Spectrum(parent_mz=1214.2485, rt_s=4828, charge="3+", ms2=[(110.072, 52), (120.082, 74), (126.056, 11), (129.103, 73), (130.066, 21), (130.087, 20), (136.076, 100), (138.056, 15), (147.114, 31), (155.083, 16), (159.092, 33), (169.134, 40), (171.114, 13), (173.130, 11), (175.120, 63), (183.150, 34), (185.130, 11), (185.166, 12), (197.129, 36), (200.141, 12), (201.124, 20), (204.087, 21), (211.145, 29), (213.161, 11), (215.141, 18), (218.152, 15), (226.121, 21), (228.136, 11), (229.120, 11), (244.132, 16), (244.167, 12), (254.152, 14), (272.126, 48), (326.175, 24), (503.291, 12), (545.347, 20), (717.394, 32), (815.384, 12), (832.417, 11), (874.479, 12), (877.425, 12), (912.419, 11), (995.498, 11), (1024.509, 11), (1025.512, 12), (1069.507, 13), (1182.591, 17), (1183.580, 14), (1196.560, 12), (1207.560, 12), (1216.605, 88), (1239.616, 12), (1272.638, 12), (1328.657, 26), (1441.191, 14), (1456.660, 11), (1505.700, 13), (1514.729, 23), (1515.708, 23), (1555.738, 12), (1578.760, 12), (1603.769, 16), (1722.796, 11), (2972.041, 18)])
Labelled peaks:
y(1) +R: 175.12
y(5): 545.35
y(7) +GD: 717.39
y(8) +D: 832.42
y(9) +Y: 995.50
y(12) +GYL: 1328.66
y(13) +W: 1514.73
y(15) +AH: 1722.80
y(18)^2 +VLD: 1025.51
y(21)^2 +SVQ: 1182.59
y(26)^2: 1441.19
y(27)^2 +E: 1505.70
y(29)^2 +PV: 1603.77
b(3) +GDV: 272.13
y(8)-17: 815.38
a(3): 244.13
PVE internal: 326.18
H immonium: 110.07
Y immonium: 136.08
W immonium: 159.09
Call: GDVYPVESSDDISVQVLDAHWGYLYDGDLSGLR (prob. 90%)
Elemental formula: C162H238N40O56
Precursor error: +6.4 ppm
Explained intensity: 38%
Cleavages seen: 14 of 32
Measured neutral mass: 3639.724 Da
Stretches of unproven order: G1-V3, P5-V6, S8-I12, S13-Q15, V16-D18, A19-H20, G22-L24, G27-D28, L29-L32

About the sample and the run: Protease used: trypsin. Fragmentation was carried out by HCD.